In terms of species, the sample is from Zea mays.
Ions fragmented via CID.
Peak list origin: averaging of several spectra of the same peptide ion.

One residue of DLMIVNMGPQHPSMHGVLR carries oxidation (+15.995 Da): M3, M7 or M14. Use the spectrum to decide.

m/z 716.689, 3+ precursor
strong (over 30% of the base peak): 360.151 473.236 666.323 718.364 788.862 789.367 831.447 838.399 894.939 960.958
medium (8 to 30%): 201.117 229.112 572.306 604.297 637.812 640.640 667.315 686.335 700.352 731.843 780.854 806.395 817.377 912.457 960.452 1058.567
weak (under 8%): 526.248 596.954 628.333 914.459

M14 is the modified position, so the peptide reads DLMIVNMGPQHPSM(+15.99)HGVLR. The ions b(12)++ at 667.315, b(7) at 817.377 and y(8) at 912.457 fit M14 and not M7. The assignment to M14 agrees with y(14)++ at 788.862, y(15)++ at 838.399 and y(16)++ at 894.939, while the assignment to M3 does not.

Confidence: 99%
Assignments: 201.117 a(2) | 229.112 b(2) | 360.151 b(3) | 473.236 b(4) | 572.306 b(5) | 596.954 y(16)+++ | 637.812 y(11)++ | 640.640 y(17)+++ | 666.323 y(12)++ | 667.315 b(12)++ | 686.335 b(6) | 731.843 y(13)++ | 788.862 y(14)++ | 789.367 y(14)++ isotope | 806.395 y(15)-CH4SO++ | 817.377 b(7) | 838.399 y(15)++ | 894.939 y(16)++ | 912.457 y(8) | 960.452 y(17)++ | 960.958 y(17)++ isotope